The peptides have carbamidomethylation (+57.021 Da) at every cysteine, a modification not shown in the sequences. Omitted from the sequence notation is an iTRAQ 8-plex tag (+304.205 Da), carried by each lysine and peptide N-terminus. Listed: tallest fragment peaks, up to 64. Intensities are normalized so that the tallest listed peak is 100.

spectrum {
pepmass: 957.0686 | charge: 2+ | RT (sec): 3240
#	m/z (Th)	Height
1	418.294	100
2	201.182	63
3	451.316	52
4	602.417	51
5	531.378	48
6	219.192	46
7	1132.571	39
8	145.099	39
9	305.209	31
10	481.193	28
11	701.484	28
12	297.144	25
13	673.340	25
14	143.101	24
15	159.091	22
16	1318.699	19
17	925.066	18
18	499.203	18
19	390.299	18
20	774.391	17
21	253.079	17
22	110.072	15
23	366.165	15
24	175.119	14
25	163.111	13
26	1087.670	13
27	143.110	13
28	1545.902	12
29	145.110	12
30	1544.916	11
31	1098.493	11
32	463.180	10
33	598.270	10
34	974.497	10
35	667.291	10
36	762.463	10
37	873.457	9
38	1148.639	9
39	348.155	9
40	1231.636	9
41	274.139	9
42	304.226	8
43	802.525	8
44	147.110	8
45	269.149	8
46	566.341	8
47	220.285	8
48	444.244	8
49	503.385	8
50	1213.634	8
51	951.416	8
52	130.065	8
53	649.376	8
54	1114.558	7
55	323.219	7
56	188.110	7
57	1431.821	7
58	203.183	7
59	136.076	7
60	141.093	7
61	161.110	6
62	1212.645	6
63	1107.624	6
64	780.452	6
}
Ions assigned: y1 +K (451.316); y2 +D (566.341); y8 (1212.645); b1 +L (418.294); b2 +L (531.378); b3 +A (602.417); b4 +V (701.484); b5 +T (802.525); b8 +GLD (1087.670); y3-CH4SO (649.376); y4-CH4SO (762.463); y8-CH4SO (1148.639); y11-CH4SO (1431.821); a1 (390.299); a2 (503.385); p-CH4SO++ (925.066); whole tag (305.209)
First choice: LLAVTGLDLM(ox)DK (prob. 0.99)
Elemental formula: C71[13C]14H149N19[15N]2O25S | Precursor mass error: +3.2 ppm | Matched intensity: 38% | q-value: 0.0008 | From protein: Fibronectin type-III domain-containing protein (C7M84_009145, A0A3R7PHX2) | Position in protein: 2171-2182 | Species: Penaeus vannamei | Measured neutral mass: 1912.123 Da | Order not shown by the fragments: G6-D8, L9-M10

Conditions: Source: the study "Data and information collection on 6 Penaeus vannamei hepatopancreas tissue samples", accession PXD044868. The specimen is from Penaeus vannamei. Sample conditions: material: hepatopancreas; treatment: white spot syndrome virus infection; time: 12 h post infection. Protease for the digest: trypsin. The data come from Q Exactive HF.